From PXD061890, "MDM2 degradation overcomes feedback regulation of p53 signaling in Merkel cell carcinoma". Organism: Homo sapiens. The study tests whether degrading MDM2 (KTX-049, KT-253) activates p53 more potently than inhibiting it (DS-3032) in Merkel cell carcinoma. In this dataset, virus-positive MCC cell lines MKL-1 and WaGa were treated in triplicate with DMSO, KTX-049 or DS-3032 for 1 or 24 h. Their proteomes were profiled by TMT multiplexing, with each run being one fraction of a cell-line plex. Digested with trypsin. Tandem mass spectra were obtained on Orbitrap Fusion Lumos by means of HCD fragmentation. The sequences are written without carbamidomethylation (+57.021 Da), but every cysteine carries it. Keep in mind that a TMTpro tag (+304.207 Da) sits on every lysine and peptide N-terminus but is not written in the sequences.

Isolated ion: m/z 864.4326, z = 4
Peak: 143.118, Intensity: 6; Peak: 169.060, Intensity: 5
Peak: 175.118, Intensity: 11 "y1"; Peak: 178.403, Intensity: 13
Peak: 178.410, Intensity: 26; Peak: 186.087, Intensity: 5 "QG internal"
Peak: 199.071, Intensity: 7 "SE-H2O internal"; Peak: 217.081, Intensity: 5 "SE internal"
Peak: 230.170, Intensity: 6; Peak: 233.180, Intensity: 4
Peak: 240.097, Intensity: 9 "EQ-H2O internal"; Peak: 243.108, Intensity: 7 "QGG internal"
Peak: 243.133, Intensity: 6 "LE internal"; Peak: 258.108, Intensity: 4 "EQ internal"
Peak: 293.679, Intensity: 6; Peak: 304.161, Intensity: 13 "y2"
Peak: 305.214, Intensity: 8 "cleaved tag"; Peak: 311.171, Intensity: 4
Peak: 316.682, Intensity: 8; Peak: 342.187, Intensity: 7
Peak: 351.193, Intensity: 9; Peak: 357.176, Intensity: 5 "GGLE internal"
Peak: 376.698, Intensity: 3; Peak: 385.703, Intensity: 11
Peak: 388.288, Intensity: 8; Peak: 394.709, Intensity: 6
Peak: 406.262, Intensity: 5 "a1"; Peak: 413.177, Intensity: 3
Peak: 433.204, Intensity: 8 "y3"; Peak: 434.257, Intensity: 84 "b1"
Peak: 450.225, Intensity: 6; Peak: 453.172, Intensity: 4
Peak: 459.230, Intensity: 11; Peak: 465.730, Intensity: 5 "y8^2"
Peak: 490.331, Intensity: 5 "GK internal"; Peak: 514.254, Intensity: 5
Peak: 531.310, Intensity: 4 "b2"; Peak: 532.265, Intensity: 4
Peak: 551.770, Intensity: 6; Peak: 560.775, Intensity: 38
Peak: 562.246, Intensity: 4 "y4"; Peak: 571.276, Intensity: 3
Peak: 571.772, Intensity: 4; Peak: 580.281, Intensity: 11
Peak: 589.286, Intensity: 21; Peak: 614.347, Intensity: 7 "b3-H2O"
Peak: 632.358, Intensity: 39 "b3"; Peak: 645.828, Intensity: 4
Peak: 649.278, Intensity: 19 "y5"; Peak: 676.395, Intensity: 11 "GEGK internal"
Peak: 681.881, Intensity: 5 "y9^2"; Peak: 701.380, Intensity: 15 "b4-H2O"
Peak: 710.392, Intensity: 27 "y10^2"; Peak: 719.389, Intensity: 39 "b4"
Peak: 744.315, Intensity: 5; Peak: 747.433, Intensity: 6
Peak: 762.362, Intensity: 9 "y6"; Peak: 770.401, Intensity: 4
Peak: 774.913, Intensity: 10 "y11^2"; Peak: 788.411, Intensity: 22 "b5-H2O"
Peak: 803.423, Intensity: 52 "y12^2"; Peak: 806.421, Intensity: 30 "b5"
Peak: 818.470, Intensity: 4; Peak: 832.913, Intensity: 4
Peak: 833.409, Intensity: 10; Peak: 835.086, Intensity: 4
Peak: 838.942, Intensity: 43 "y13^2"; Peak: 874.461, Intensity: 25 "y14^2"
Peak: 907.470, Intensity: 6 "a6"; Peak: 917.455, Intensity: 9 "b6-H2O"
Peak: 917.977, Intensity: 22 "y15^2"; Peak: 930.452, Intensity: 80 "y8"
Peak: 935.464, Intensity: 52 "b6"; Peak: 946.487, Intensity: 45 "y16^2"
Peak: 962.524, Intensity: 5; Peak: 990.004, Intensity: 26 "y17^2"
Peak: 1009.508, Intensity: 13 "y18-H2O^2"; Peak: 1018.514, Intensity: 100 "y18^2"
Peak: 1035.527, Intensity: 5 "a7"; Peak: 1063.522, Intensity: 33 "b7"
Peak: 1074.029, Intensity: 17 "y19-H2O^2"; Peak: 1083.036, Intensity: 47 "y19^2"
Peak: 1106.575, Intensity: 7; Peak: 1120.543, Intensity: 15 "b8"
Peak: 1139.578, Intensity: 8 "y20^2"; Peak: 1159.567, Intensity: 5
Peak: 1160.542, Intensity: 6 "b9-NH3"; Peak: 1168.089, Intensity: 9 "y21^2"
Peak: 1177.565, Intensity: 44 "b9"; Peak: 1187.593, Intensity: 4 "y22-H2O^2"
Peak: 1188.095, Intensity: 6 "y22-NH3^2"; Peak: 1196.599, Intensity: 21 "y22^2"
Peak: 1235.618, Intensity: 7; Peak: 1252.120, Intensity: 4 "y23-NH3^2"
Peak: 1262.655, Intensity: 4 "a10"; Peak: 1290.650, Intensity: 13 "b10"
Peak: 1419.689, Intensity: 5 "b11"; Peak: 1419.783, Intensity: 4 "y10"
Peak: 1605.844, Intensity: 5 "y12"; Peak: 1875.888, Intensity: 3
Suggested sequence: EPTSSEQGGLEGSGSAAGEGKPALSEEER
Chance of being right: 0.99
Modifications: only the fixed ones; Chemical formula: C130[13C]14H234N36[15N]4O57; Precursor error: +0.6 ppm; Bond coverage: 27 of 28; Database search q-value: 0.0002; From protein: UBX domain-containing protein 1 (UBXN1, Q04323); Position in protein: 63-91; Taxon: Homo sapiens; Order not fixed by the main ion series: P22-A23